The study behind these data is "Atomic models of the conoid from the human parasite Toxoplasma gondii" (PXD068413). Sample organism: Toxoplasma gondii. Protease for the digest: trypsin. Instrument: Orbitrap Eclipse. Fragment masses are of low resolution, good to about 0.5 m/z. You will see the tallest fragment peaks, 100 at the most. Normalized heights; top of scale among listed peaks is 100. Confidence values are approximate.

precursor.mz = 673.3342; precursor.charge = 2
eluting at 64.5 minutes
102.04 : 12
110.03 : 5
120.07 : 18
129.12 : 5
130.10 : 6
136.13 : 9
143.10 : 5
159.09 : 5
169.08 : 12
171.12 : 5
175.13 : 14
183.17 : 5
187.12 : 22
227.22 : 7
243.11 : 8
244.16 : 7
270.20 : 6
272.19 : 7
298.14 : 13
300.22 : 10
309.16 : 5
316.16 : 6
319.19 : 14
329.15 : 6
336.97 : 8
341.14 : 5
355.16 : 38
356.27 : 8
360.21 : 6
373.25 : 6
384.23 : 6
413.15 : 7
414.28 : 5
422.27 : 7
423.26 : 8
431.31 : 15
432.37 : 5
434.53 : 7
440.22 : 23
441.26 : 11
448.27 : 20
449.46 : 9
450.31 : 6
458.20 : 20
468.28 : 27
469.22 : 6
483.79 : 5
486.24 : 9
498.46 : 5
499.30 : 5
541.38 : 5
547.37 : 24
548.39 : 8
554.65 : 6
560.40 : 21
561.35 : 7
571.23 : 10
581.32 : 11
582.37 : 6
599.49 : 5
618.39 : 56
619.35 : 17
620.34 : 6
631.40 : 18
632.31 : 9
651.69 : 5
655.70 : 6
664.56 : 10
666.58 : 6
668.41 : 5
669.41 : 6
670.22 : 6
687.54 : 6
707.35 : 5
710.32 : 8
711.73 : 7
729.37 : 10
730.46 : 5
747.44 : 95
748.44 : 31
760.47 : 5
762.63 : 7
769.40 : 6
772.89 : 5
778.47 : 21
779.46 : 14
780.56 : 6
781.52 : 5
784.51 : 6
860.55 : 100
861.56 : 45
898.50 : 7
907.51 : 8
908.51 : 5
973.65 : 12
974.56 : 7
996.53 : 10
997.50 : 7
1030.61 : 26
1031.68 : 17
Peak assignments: 102.04 a1 | 159.09 a2 | 169.08 b2-H2O | 175.13 y1 | 187.12 b2 | 298.14 b3-H2O | 316.16 b3 | 319.19 y3 | 355.16 b4-H2O | 356.27 b4-H2O iso1 | 373.25 b4 | 448.27 y4 | 458.20 a5 | 468.28 b5-H2O | 469.22 b5-H2O iso1 | 486.24 b5 | 547.37 y5 | 548.39 y5 iso1 | 581.32 b6-H2O | 582.37 b6-H2O iso1 | 599.49 b6 | 618.39 y6 | 619.35 y6 iso1 | 664.56 p-H2O++ | 710.32 b7-H2O | 729.37 y7-H2O | 747.44 y7 | 748.44 y7 iso1 | 860.55 y8 | 861.56 y8 iso1 | 898.50 b9 | 973.65 y9 | 974.56 y9 iso1 | 1030.61 y10 | 1031.68 y10 iso1
Best hit: EGEGLLEAVEGSR (0.99)
PTMs: none; Elemental formula: C55H92N16O23; Explained intensity: 59%; Organism: Toxoplasma gondii; Observed mass: 1344.654 Da